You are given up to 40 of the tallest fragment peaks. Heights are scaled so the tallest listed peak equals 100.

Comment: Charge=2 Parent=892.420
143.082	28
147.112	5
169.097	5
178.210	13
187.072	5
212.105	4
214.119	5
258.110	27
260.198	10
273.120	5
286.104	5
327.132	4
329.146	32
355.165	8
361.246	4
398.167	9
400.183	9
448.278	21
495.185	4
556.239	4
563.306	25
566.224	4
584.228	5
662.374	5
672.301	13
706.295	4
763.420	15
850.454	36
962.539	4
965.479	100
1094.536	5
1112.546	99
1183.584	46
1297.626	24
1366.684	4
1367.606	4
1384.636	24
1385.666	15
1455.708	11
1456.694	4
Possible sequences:
1. AAADASNAFN(deam)STVDSTLK [99%]
Modified residues: deamidation on N10 | Theoretical neutral mass: 1782.8272 Da | Residues the ladder does not order: none
Peak annotations: y_9 965.479 | y_10 1112.546 | y_11 1183.584 | y_8 850.454 | b_4 329.146 | b_2 143.082 | int AAD 258.110 | y_5 563.306 | y_12 1297.626 | y_4 448.278 | y_7 763.420 | b_8 672.301 | y_14 1455.708 | y_2 260.198 | b_5 400.183 | b_7-NH3 584.228 | y_6 662.374 | b_3 214.119 | y_10-H2O 1094.536 | int AD 187.072 | y_1 147.112 | int ASN 273.120 | y_3 361.246

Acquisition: Species in the dataset: Spodoptera frugiperda and Trichoplusia ni. Sample conditions: strain: High Five; material: cells; extract: tryptic peptides, high pH reversed-phase prefractionated; method: MaxQuant Andromeda peak list, HCD FTMS. Enzyme used for proteolysis: trypsin. Peaks come from MaxQuant's processed lists, in which most multiply charged fragments are given as 1+.